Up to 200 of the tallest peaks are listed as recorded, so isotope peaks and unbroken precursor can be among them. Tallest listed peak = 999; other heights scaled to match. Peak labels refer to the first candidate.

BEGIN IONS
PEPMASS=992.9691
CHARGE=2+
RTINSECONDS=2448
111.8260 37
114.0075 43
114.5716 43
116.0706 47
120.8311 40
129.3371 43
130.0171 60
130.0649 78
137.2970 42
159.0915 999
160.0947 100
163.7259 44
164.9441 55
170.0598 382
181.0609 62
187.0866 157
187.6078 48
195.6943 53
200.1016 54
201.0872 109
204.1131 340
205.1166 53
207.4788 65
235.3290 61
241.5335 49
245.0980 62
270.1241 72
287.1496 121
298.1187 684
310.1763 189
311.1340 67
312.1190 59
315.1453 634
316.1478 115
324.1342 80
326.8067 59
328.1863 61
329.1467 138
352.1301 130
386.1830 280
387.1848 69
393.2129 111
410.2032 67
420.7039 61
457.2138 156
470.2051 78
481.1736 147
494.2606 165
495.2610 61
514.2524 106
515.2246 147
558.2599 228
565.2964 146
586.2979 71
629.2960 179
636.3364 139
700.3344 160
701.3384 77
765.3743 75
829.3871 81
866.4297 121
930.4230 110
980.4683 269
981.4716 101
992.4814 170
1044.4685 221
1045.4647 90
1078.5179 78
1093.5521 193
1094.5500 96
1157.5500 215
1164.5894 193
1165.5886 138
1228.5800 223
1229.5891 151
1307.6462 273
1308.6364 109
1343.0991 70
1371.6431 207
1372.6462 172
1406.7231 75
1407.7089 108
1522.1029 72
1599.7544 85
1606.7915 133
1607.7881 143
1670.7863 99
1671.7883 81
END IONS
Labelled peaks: 159.0915 is imm(W); 160.0947 is imm(W)+i; 200.1016 is QA internal; 201.0872 is AE internal; 287.1496 is a2; 298.1187 is b2-NH3; 310.1763 is y2; 311.1340 is QAE-H2O internal; 315.1453 is b2; 316.1478 is b2+i; 328.1863 is E[+14.0157]AL internal; 329.1467 is QAE internal; 386.1830 is b3; 387.1848 is b3+i; 393.2129 is y3-CH4SO; 457.2138 is y3; 494.2606 is y4-CH4SO; 495.2610 is y4-CH4SO+i; 515.2246 is b4; 558.2599 is y4; 565.2964 is y5-CH4SO; 629.2960 is y5; 636.3364 is y6-CH4SO; 700.3344 is y6; 701.3384 is y6+i; 765.3743 is y7-CH4SO; 866.4297 is y8-CH4SO; 930.4230 is y8; 980.4683 is y9-CH4SO; 981.4716 is y9-CH4SO+i; 1044.4685 is y9; 1045.4647 is y9+i; 1093.5521 is y10-CH4SO; 1094.5500 is y10-CH4SO+i; 1157.5500 is y10; 1164.5894 is y11-CH4SO; 1165.5886 is y11-CH4SO+i; 1228.5800 is y11; 1229.5891 is y11+i; 1307.6462 is y12-CH4SO; 1371.6431 is y12; 1372.6462 is y12+i; 1406.7231 is y13-CH4SO; 1599.7544 is y14; 1606.7915 is y15-CH4SO; 1607.7881 is y15-CH4SO+i; 1670.7863 is y15; 1671.7883 is y15+i
First choice: WQAEVE[+14.0157]ALNTEAATM[+15.9949]YK
Certainty: 0.90
Modified residues: methylation on E6 and oxidation on M15
Formula: C87H133N21O30S
Monoisotopic mass: 1983.9248 Da
Matched intensity: 71%
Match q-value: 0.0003
Measured neutral mass: 1983.924 Da
Order not shown by the fragments: W1-Q2, T10-E11, Y16-K17

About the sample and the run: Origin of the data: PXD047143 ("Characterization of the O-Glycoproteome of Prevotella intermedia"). The sample is from Prevotella intermedia ATCC 25611 = DSM 20706. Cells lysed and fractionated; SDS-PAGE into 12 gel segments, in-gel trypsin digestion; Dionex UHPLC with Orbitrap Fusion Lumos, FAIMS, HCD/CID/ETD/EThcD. Proteolysis: trypsin. Acquisition instrument: Orbitrap Fusion Lumos.